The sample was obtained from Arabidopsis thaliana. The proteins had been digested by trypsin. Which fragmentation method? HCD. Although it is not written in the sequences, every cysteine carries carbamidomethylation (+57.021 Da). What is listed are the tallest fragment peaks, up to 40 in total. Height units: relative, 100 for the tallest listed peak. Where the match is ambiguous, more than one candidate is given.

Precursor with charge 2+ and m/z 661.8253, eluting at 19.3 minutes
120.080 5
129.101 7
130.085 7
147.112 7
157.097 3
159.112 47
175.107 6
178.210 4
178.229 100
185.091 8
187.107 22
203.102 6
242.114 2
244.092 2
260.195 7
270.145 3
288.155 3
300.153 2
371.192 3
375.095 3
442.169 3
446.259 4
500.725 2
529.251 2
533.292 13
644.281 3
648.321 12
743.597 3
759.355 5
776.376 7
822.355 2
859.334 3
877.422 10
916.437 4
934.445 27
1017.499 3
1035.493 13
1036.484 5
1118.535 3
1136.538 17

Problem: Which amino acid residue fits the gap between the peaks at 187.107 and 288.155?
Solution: A residue mass of 101.048, that of threonine (T), matches the observed gap of 101.048.

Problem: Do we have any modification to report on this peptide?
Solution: No, there is none to report.

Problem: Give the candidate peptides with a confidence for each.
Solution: SVTTGTQDSGELK
Certainty: 99%
Alternative assignments: none

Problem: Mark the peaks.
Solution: 147.112 y1; 260.195 y2; 446.259 y4; 533.292 y5; 648.321 y6; 776.376 y7; 877.422 y8; 934.445 y9; 1035.493 y10; 1136.538 y11; 187.107 b2; 288.155 b3; 129.101 y1-18; 130.085 y1-17; 759.355 y7-17; 916.437 y9-18; 1118.535 y11-18; 270.145 b3-18; 371.192 b4-18; 159.112 a2; 175.107 int(TT-28); 185.091 int(TT-18); 203.102 int(TT); 244.092 int(QD); 300.153 int(GEL)

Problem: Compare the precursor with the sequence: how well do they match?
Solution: Calc. m/z 661.8253, error -0.1 ppm.

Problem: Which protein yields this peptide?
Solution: H15 domain-containing protein (C24_LOCUS13037, A0A5S9XER3), residues 368 to 380; the same sequence is also encoded elsewhere (other genes: 3).

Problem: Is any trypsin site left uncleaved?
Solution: Zero missed sites.